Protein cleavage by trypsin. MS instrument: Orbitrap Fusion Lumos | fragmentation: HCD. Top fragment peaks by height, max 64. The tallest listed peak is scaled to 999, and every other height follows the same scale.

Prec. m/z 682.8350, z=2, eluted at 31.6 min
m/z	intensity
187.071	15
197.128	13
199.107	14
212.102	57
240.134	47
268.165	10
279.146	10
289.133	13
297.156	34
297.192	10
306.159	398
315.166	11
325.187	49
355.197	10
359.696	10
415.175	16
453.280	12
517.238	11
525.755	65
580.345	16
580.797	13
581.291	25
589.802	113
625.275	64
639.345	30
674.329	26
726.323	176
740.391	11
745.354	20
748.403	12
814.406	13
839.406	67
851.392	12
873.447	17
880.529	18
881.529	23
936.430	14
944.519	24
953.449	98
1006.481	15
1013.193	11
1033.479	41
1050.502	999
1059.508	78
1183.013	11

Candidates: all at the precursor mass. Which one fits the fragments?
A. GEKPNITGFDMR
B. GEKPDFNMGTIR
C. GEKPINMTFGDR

A, peptide GEKPNITGFDMR. Count the b and y ions that match: 13 for A, 6 for B and 8 for C.

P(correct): 99%
Fragment assignments: b2 (187.071), int. PN (212.102), y2-NH3 (289.133), b3-H2O (297.156), y2 (306.159), b3 (315.166), int. PNI (325.187), int. EKP (355.197), int. KPNI (453.280), y9-NH3²⁺ (517.238), y9²⁺ (525.755), y10-H2O²⁺ (580.797), y10-NH3²⁺ (581.291), y10²⁺ (589.802), y5 (625.275), b6 (639.345), y6 (726.323), b7 (740.391), y7 (839.406), y8-NH3 (936.430), y8 (953.449), y9-NH3 (1033.479), y9 (1050.502), b10 (1059.508)